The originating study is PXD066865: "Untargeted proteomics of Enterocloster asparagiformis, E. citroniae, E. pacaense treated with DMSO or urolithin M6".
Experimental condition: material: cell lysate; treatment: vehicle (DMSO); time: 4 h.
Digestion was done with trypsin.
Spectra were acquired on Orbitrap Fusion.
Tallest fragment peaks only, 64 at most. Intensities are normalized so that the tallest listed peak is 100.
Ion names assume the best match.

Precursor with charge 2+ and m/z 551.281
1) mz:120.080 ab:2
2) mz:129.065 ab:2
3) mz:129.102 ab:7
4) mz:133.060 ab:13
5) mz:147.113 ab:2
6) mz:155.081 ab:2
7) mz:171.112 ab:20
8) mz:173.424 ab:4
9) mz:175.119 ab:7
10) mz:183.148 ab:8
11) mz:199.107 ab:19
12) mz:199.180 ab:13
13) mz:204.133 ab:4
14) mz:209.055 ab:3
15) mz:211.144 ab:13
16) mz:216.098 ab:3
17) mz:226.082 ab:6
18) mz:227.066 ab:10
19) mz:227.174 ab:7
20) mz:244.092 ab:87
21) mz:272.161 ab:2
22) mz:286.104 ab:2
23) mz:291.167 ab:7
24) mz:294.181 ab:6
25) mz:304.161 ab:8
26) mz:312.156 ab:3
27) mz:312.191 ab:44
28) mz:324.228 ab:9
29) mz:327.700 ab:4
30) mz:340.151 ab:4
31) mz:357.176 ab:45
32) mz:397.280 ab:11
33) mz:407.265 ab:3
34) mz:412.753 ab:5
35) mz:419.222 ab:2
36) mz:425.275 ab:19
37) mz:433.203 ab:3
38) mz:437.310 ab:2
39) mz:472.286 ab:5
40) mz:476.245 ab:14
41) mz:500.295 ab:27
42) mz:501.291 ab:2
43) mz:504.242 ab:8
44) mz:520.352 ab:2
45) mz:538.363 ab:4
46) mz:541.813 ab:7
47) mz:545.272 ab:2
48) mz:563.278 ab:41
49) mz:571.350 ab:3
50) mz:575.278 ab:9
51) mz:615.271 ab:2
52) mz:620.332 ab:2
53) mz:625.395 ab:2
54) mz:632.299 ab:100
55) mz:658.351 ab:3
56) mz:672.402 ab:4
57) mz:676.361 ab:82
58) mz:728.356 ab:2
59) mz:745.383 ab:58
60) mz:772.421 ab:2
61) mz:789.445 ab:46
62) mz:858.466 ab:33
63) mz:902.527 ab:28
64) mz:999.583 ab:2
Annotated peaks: [(175.119, "y1 +R"), (304.161, "y2 +E"), (433.203, "y3 +E"), (504.242, "y4 +A"), (575.278, "y5 +A"), (632.299, "y6 +G"), (745.383, "y7 +I"), (858.466, "y8 +L"), (244.092, "b2 +DQ"), (357.176, "b3 +L"), (615.271, "y6-17"), (728.356, "y7-17"), (226.082, "b2-18"), (227.066, "b2-17"), (340.151, "b3-17"), (216.098, "a2"), (129.065, "internal GA"), (171.112, "internal IG"), (199.180, "internal LI-28"), (227.174, "internal LI")]
Best match: DQLIGAAEER (prob. 99%)
Modified residues: none
Elemental formula: C45H76N14O18
Calculated mass: 1100.5462 Da
Matched intensity: 47%
Cleavages seen: 8 of 9
From protein: 4Fe-4S dicluster domain-containing protein (WMQ36_04375, A0ABV1D2H3)
Protein's organism: Enterocloster hominis
Neutral mass: 1100.547 Da
Residues the ladder does not order: D1-Q2
Probable second peptide in the scan: TPLIISGQSGK, 2+, precursor 550.82. Ions: y1 147.113, b2 199.107, y2 204.133, y3 291.167, b3 312.191, y4 419.222, b4 425.275, y5 476.245, b5 538.363, y6 563.278, b6 625.395, y7 676.361, y8 789.445, y9 902.527, y10 999.583